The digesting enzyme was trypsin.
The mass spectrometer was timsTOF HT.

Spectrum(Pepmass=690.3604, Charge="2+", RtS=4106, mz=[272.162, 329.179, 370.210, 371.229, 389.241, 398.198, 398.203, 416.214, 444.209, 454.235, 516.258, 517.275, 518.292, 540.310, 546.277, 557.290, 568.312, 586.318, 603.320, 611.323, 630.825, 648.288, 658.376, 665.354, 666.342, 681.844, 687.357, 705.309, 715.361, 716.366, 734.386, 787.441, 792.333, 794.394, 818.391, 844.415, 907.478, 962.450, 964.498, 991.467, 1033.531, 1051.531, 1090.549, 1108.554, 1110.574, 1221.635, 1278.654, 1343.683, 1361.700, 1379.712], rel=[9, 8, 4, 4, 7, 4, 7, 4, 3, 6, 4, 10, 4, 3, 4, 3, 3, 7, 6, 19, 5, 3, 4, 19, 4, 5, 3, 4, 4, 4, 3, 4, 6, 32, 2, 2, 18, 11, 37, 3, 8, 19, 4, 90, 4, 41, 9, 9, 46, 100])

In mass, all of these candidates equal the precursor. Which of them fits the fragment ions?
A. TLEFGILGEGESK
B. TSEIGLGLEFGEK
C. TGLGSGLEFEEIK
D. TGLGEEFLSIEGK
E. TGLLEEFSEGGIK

Choose C, TGLGSGLEFEEIK. Compare the matched b and y ions: 1 for A, 1 for B, 16 for C, 7 for D and 5 for E.

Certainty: 99%
Ion assignments: b3 at 272.162, b4 at 329.179, y3-H2O at 371.229, y3 at 389.241, b5-H2O at 398.203, b5 at 416.214, b7-H2O at 568.312, b7 at 586.318, y11++ at 611.323, y12-H2O++ at 630.825, y5 at 665.354, precursor-NH3++ at 681.844, b8 at 715.361, y6 at 794.394, b9-H2O at 844.415, y7 at 907.478, y8 at 964.498, b10 at 991.467, y9-H2O at 1033.531, y9 at 1051.531, y10-H2O at 1090.549, y10 at 1108.554, y11 at 1221.635, y12 at 1278.654, precursor at 1379.712